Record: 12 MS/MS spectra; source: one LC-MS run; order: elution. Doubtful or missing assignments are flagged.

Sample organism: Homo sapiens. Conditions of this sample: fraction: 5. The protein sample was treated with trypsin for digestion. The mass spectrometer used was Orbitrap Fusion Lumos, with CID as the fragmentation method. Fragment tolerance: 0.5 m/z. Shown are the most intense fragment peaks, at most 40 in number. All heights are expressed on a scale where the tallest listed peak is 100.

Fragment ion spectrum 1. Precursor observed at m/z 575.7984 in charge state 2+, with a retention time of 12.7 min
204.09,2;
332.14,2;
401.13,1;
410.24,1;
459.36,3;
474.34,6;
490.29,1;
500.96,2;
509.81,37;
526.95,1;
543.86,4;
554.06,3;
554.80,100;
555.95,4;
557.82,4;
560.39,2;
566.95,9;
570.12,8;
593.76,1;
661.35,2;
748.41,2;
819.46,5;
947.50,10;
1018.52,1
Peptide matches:
1. [+229.1629]-GTTATSAQAN	highly likely
PTMs: a TMT 6/10/11-plex tag on the N-terminus
Protein: Transcriptional repressor p66-alpha (GATAD2A, Q86YP4)
Protein positions: 316-325
Protein's organism: Homo sapiens
Annotated peaks:
204.09,2 y2;
332.14,2 y3;
401.13,1 ?;
410.24,1 ?;
459.36,3 ?;
474.34,6 ?;
490.29,1 ?;
500.96,2 ?;
509.81,37 ?;
526.95,1 ?;
543.86,4 ?;
554.06,3 ?;
554.80,100 ?;
555.95,4 ?;
557.82,4 ?;
560.39,2 ?;
566.95,9 prec-H2O++;
570.12,8 ?;
593.76,1 ?;
661.35,2 b5;
748.41,2 b6;
819.46,5 b7;
947.50,10 b8;
1018.52,1 b9

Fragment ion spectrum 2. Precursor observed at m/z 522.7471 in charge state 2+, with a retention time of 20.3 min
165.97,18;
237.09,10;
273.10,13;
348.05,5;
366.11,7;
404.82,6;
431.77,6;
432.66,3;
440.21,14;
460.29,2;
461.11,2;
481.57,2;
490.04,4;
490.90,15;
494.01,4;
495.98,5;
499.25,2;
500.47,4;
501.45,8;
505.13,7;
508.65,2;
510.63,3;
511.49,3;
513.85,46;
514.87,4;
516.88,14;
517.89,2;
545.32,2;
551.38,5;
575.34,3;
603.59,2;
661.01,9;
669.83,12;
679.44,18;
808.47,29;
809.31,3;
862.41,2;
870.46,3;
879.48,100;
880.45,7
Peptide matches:
1. [+229.1629]-SAYQEAM[+15.9949]	almost certain
PTMs: a TMT 6/10/11-plex tag on the N-terminus and oxidation on M7
Protein: 14-3-3 protein sigma (SFN, P31947)
Protein positions: 149-155
Protein's organism: Homo sapiens
Annotated peaks:
165.97,18 y1;
237.09,10 y2;
273.10,13 ?;
348.05,5 y3-H2O;
366.11,7 y3;
404.82,6 ?;
431.77,6 ?;
432.66,3 ?;
440.21,14 ?;
460.29,2 ?;
461.11,2 ?;
481.57,2 ?;
490.04,4 ?;
490.90,15 ?;
494.01,4 ?;
495.98,5 ?;
499.25,2 ?;
500.47,4 ?;
501.45,8 ?;
505.13,7 ?;
508.65,2 ?;
510.63,3 ?;
511.49,3 ?;
513.85,46 prec-H2O++;
514.87,4 ?;
516.88,14 ?;
517.89,2 ?;
545.32,2 ?;
551.38,5 b3;
575.34,3 ?;
603.59,2 ?;
661.01,9 ?;
669.83,12 ?;
679.44,18 b4;
808.47,29 b5;
809.31,3 b5 M+1;
862.41,2 b6-NH3;
870.46,3 ?;
879.48,100 b6;
880.45,7 b6 M+1

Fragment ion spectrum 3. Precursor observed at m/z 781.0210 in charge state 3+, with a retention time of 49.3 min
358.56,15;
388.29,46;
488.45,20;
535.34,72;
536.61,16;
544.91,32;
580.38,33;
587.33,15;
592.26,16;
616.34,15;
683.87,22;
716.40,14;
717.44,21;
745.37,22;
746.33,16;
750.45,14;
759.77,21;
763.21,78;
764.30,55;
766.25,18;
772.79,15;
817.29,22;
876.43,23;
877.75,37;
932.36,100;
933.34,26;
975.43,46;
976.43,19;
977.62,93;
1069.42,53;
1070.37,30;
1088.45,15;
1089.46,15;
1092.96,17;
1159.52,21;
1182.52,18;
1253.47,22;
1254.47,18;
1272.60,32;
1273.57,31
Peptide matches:
1. [+229.1629]-NQDEC[+57.0215]VIALHDC[+57.0215]N[-17.0265]GDVNR	more likely than not
Annotated peaks:
358.56,15 ?;
388.29,46 y3;
488.45,20 b6++;
535.34,72 y9++;
536.61,16 ?;
544.91,32 b7++;
580.38,33 ?;
587.33,15 b3;
592.26,16 ?;
616.34,15 ?;
683.87,22 y12++;
716.40,14 b4;
717.44,21 ?;
745.37,22 ?;
746.33,16 ?;
750.45,14 ?;
759.77,21 ?;
763.21,78 b11++;
764.30,55 ?;
766.25,18 ?;
772.79,15 ?;
817.29,22 y7;
876.43,23 b5;
877.75,37 y15++;
932.36,100 y8;
933.34,26 y8 M+1;
975.43,46 b6;
976.43,19 b6 M+1;
977.62,93 b15++;
1069.42,53 y9;
1070.37,30 y9 M+1;
1088.45,15 b7;
1089.46,15 ?;
1092.96,17 ?;
1159.52,21 b8;
1182.52,18 y10;
1253.47,22 y11;
1254.47,18 y11 M+1;
1272.60,32 b9;
1273.57,31 b9 M+1

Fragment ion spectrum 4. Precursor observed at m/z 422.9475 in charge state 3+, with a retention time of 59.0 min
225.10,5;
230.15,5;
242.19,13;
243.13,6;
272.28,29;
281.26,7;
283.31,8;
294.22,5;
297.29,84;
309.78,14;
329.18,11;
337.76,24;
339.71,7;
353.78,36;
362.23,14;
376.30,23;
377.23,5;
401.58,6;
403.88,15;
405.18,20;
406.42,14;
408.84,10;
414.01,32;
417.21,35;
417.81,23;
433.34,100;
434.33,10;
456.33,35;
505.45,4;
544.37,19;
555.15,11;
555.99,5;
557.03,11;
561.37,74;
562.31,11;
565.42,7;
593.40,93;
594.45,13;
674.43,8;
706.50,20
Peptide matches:
1. [+229.1629]-LIHLQGK[+229.1629]	almost certain
PTMs: a TMT 6/10/11-plex tag on the N-terminus and a TMT 6/10/11-plex tag on K7
Protein: Guanine nucleotide exchange factor VAV2 (VAV2, P52735)
Protein positions: 481-487
Protein's organism: Homo sapiens
Annotated peaks:
225.10,5 ?;
230.15,5 ?;
242.19,13 ?;
243.13,6 ?;
272.28,29 ?;
281.26,7 y3++;
283.31,8 ?;
294.22,5 ?;
297.29,84 b3++;
309.78,14 ?;
329.18,11 ?;
337.76,24 y4++;
339.71,7 ?;
353.78,36 b4++;
362.23,14 ?;
376.30,23 y1;
377.23,5 y1 M+1;
401.58,6 ?;
403.88,15 ?;
405.18,20 ?;
406.42,14 ?;
408.84,10 b5-H2O++;
414.01,32 ?;
417.21,35 prec-H2O+++;
417.81,23 b5++;
433.34,100 y2;
434.33,10 y2 M+1;
456.33,35 b2;
505.45,4 ?;
544.37,19 y3-NH3;
555.15,11 ?;
555.99,5 ?;
557.03,11 ?;
561.37,74 y3;
562.31,11 y3 M+1;
565.42,7 a3;
593.40,93 b3;
594.45,13 b3 M+1;
674.43,8 y4;
706.50,20 b4

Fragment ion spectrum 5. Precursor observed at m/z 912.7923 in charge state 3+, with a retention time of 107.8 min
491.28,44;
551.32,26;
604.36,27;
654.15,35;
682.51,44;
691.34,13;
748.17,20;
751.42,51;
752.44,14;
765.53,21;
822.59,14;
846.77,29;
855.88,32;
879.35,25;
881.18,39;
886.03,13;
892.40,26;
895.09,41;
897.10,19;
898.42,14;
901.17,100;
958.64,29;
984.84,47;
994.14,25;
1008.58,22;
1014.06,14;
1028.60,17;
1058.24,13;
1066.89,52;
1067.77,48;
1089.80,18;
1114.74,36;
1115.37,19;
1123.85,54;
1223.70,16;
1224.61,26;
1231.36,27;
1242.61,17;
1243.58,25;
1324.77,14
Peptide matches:
1. [+229.1629]-SAYGTGLEGGTTGIQSEFFINTTR	almost certain
PTMs: a TMT 6/10/11-plex tag on the N-terminus
Protein: Filamin-B (FLNB, O75369)
Protein positions: 2388-2411
Protein's organism: Homo sapiens
Annotated peaks:
491.28,44 y4;
551.32,26 b3;
604.36,27 y5;
654.15,35 ?;
682.51,44 b13-H2O++;
691.34,13 b5-H2O or b13++;
748.17,20 b14++;
751.42,51 y6;
752.44,14 y6 M+1;
765.53,21 ?;
822.59,14 ?;
846.77,29 ?;
855.88,32 b16++;
879.35,25 ?;
881.18,39 ?;
886.03,13 ?;
892.40,26 ?;
895.09,41 ?;
897.10,19 ?;
898.42,14 y7;
901.17,100 ?;
958.64,29 ?;
984.84,47 ?;
994.14,25 ?;
1008.58,22 b8;
1014.06,14 ?;
1028.60,17 ?;
1058.24,13 b19-H2O++;
1066.89,52 b19++;
1067.77,48 ?;
1089.80,18 ?;
1114.74,36 b20-H2O++ or y9;
1115.37,19 ?;
1123.85,54 b20++;
1223.70,16 b11;
1224.61,26 y10-H2O;
1231.36,27 b22++;
1242.61,17 y10;
1243.58,25 ?;
1324.77,14 b12

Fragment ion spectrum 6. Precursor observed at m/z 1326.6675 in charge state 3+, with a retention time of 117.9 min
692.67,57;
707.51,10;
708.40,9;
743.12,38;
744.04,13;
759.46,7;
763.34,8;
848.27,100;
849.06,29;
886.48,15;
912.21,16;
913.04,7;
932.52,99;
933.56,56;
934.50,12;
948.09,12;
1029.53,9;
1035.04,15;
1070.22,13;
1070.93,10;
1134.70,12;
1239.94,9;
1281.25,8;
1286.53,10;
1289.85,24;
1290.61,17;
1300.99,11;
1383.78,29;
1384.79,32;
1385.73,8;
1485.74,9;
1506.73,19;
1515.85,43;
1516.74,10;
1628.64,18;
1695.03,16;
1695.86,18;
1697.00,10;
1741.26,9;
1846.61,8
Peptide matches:
1. [+229.1629]-GSYSYVAAGSSGNDYDLM[+15.9949]AQPITPGPSIPGAPQPIPR at M+1	more likely than not
2. [+229.1629]-GSYSYVAAGSSGNDYDLM[+15.9949]AQPITPGPSIPGAPQ[+0.9840]PIPR	less likely
3. [+229.1629]-GSYSYVAAGSSGN[+0.9840]DYDLM[+15.9949]AQPITPGPSIPGAPQPIPR	less likely
Either deamidation, or the instrument picked a heavier isotope.
Protein: Lysine-specific histone demethylase 1A (KDM1A, O60341)
Protein positions: 759-795
Protein's organism: Homo sapiens
Annotated peaks, taking the likeliest candidate:
692.67,57 y14++;
707.51,10 y6;
708.40,9 ?;
743.12,38 y15++;
744.04,13 ?;
759.46,7 a5;
763.34,8 ?;
848.27,100 y17++;
849.06,29 ?;
886.48,15 b6;
912.21,16 y18++;
913.04,7 ?;
932.52,99 y9;
933.56,56 y9 M+1;
934.50,12 ?;
948.09,12 ?;
1029.53,9 ?;
1035.04,15 ?;
1070.22,13 ?;
1070.93,10 ?;
1134.70,12 ?;
1239.94,9 ?;
1281.25,8 ?;
1286.53,10 ?;
1289.85,24 ?;
1290.61,17 ?;
1300.99,11 ?;
1383.78,29 y14;
1384.79,32 y14 M+1;
1385.73,8 ?;
1485.74,9 ?;
1506.73,19 ?;
1515.85,43 ?;
1516.74,10 ?;
1628.64,18 ?;
1695.03,16 y17;
1695.86,18 y17 M+1;
1697.00,10 ?;
1741.26,9 ?;
1846.61,8 ?

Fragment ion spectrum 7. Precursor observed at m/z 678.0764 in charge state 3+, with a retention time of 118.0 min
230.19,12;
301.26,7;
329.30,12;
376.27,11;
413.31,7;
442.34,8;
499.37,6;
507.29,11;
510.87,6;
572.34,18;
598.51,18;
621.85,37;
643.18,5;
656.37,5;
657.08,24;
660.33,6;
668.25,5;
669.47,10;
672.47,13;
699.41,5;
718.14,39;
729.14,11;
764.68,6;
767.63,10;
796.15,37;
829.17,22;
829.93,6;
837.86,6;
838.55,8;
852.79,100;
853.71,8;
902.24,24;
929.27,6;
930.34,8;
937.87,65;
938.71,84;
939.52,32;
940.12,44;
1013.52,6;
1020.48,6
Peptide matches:
1. [+229.1629]-VLGVPIIVQASQAEK[+229.1629] with a sodium ion in place of a proton (+21.982 Da) (unlocalised)	highly likely
Protein: RNA-binding protein 39 (RBM39, Q14498)
Protein positions: 218-232
Protein's organism: Homo sapiens
Annotated peaks:
230.19,12 ?;
301.26,7 a1;
329.30,12 b1;
376.27,11 y1;
413.31,7 ?;
442.34,8 b2;
499.37,6 b3;
507.29,11 ?;
510.87,6 b8++;
572.34,18 ?;
598.51,18 b4;
621.85,37 ?;
643.18,5 ?;
656.37,5 ?;
657.08,24 ?;
660.33,6 ?;
668.25,5 ?;
669.47,10 y10++;
672.47,13 prec-H2O+++;
699.41,5 ?;
718.14,39 y11++ or b12++;
729.14,11 ?;
764.68,6 ?;
767.63,10 y12++;
796.15,37 y13++;
829.17,22 b14++;
829.93,6 ?;
837.86,6 ?;
838.55,8 ?;
852.79,100 y14++;
853.71,8 ?;
902.24,24 ?;
929.27,6 ?;
930.34,8 ?;
937.87,65 ?;
938.71,84 ?;
939.52,32 ?;
940.12,44 ?;
1013.52,6 ?;
1020.48,6 ?

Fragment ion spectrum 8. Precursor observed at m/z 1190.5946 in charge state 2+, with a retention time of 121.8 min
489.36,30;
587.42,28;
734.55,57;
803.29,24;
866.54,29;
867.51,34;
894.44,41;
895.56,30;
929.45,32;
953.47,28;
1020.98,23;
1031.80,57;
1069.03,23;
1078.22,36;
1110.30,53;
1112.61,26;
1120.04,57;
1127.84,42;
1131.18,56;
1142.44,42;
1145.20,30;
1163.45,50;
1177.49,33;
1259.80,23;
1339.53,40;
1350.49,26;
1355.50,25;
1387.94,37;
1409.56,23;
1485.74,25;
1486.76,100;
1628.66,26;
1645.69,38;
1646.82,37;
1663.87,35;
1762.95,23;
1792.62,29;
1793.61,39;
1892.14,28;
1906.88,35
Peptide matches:
1. [+229.1629]-MLLFC[+57.0215]PGC[+57.0215]GN[+0.9840]GLIVEEGQR	highly likely
PTMs: a TMT 6/10/11-plex tag on the N-terminus, carbamidomethylation on C5, carbamidomethylation on C8 and deamidation on N10
Protein: DNA-directed RNA polymerase III subunit RPC10 (POLR3K, Q9Y2Y1)
Protein positions: 1-19
Protein's organism: Homo sapiens
Annotated peaks:
489.36,30 y4;
587.42,28 b3;
734.55,57 b4;
803.29,24 ?;
866.54,29 a5;
867.51,34 ?;
894.44,41 b5;
895.56,30 b5 M+1;
929.45,32 ?;
953.47,28 ?;
1020.98,23 ?;
1031.80,57 ?;
1069.03,23 ?;
1078.22,36 ?;
1110.30,53 ?;
1112.61,26 ?;
1120.04,57 ?;
1127.84,42 ?;
1131.18,56 ?;
1142.44,42 ?;
1145.20,30 ?;
1163.45,50 ?;
1177.49,33 ?;
1259.80,23 ?;
1339.53,40 ?;
1350.49,26 ?;
1355.50,25 ?;
1387.94,37 ?;
1409.56,23 a11;
1485.74,25 ?;
1486.76,100 y14;
1628.66,26 y15-H2O;
1645.69,38 ?;
1646.82,37 y15;
1663.87,35 b13;
1762.95,23 b14;
1792.62,29 ?;
1793.61,39 y16;
1892.14,28 b15;
1906.88,35 y17

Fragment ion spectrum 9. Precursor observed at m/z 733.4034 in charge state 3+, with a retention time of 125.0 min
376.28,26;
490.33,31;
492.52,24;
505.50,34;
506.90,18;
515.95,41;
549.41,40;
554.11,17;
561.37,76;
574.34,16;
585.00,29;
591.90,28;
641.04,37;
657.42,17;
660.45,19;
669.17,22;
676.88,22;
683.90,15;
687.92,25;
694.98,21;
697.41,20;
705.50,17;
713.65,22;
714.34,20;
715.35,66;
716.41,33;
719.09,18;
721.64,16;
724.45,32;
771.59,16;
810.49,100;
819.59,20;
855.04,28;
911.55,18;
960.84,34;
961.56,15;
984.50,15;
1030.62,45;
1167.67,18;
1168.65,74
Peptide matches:
1. [+229.1629]-FMQ[+0.9840]TFVLAPEGSVANK[+229.1629]	highly likely
PTMs: a TMT 6/10/11-plex tag on the N-terminus, deamidation on Q3 and a TMT 6/10/11-plex tag on K16
Protein: Ras GTPase-activating protein-binding protein 1 (G3BP1, Q13283)
Protein positions: 108-123
Protein's organism: Homo sapiens
Annotated peaks:
376.28,26 y1;
490.33,31 y2;
492.52,24 ?;
505.50,34 ?;
506.90,18 y8-H2O++;
515.95,41 y8++;
549.41,40 b7++;
554.11,17 ?;
561.37,76 y3;
574.34,16 ?;
585.00,29 b8++;
591.90,28 ?;
641.04,37 ?;
657.42,17 y11++;
660.45,19 y4;
669.17,22 ?;
676.88,22 ?;
683.90,15 ?;
687.92,25 ?;
694.98,21 ?;
697.41,20 ?;
705.50,17 ?;
713.65,22 ?;
714.34,20 ?;
715.35,66 ?;
716.41,33 ?;
719.09,18 ?;
721.64,16 ?;
724.45,32 ?;
771.59,16 ?;
810.49,100 b13-H2O++;
819.59,20 b13++;
855.04,28 b14++;
911.55,18 y15++;
960.84,34 ?;
961.56,15 ?;
984.50,15 b6;
1030.62,45 y8;
1167.67,18 ?;
1168.65,74 b8

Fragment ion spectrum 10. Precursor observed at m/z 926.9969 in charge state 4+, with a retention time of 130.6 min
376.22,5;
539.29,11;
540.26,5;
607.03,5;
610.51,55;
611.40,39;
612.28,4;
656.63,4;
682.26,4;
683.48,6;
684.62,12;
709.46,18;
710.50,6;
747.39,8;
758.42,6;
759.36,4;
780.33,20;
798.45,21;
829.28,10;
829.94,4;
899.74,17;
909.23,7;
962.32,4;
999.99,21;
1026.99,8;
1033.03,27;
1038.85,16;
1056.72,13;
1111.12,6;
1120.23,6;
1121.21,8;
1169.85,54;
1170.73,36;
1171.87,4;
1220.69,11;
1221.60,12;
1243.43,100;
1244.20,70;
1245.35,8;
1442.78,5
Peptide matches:
1. [+229.1629]-VQEQLGNDVVEK[+229.1629]YDYVFPEN[+0.9840]GLVAYK[+229.1629]	highly likely
PTMs: a TMT 6/10/11-plex tag on the N-terminus, a TMT 6/10/11-plex tag on K12, deamidation on N20 and a TMT 6/10/11-plex tag on K26
Protein: Phosphomannomutase 2 (PMM2, O15305)
Protein positions: 52-77
Protein's organism: Homo sapiens
Annotated peaks:
376.22,5 y1;
539.29,11 y2;
540.26,5 y2 M+1;
607.03,5 b9++;
610.51,55 y3;
611.40,39 ?;
612.28,4 ?;
656.63,4 ?;
682.26,4 ?;
683.48,6 ?;
684.62,12 y10++;
709.46,18 y4;
710.50,6 y4 M+1;
747.39,8 ?;
758.42,6 ?;
759.36,4 ?;
780.33,20 ?;
798.45,21 ?;
829.28,10 ?;
829.94,4 ?;
899.74,17 b12++;
909.23,7 ?;
962.32,4 ?;
999.99,21 ?;
1026.99,8 ?;
1033.03,27 ?;
1038.85,16 b14++;
1056.72,13 ?;
1111.12,6 b15-H2O++;
1120.23,6 b15++;
1121.21,8 ?;
1169.85,54 b16++;
1170.73,36 ?;
1171.87,4 ?;
1220.69,11 y9;
1221.60,12 ?;
1243.43,100 b17++;
1244.20,70 ?;
1245.35,8 ?;
1442.78,5 ?

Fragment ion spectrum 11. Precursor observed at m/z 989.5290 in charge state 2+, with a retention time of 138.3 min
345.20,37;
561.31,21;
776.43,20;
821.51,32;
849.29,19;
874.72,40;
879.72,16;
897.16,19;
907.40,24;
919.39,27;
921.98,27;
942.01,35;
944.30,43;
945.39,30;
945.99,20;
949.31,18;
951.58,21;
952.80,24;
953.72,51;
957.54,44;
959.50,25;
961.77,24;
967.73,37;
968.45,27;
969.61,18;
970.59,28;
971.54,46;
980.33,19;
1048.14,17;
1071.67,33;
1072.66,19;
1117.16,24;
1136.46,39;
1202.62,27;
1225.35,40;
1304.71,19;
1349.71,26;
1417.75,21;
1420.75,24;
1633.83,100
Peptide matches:
1. [+229.1629]-N[+0.9840]NVAFMSYFLQGK[+229.1629]	more likely than not
2. [+229.1629]-NN[+0.9840]VAFMSYFLQGK[+229.1629]	less likely
Too few site-determining ions to place the modification firmly.
Protein: Coatomer subunit beta' (COPB2, P35606)
Protein positions: 725-737
Protein's organism: Homo sapiens
Annotated peaks, taking the likeliest candidate:
345.20,37 b1;
561.31,21 y3;
776.43,20 b5;
821.51,32 y5;
849.29,19 ?;
874.72,40 ?;
879.72,16 ?;
897.16,19 ?;
907.40,24 b6;
919.39,27 ?;
921.98,27 ?;
942.01,35 ?;
944.30,43 ?;
945.39,30 ?;
945.99,20 ?;
949.31,18 ?;
951.58,21 ?;
952.80,24 ?;
953.72,51 ?;
957.54,44 ?;
959.50,25 ?;
961.77,24 ?;
967.73,37 ?;
968.45,27 ?;
969.61,18 ?;
970.59,28 ?;
971.54,46 ?;
980.33,19 prec-H2O++;
1048.14,17 ?;
1071.67,33 y7;
1072.66,19 y7 M+1;
1117.16,24 ?;
1136.46,39 ?;
1202.62,27 y8;
1225.35,40 ?;
1304.71,19 b9;
1349.71,26 y9;
1417.75,21 b10;
1420.75,24 y10;
1633.83,100 y12

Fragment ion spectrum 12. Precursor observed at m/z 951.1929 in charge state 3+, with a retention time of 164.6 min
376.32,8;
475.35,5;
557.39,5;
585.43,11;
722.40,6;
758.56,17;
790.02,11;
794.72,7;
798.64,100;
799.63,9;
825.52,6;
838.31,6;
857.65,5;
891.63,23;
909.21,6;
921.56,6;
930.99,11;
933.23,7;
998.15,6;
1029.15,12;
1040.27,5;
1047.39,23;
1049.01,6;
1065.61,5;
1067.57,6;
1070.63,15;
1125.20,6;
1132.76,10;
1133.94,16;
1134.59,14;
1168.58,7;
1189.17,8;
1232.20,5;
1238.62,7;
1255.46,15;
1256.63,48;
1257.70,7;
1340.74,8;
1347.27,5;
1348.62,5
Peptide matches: none found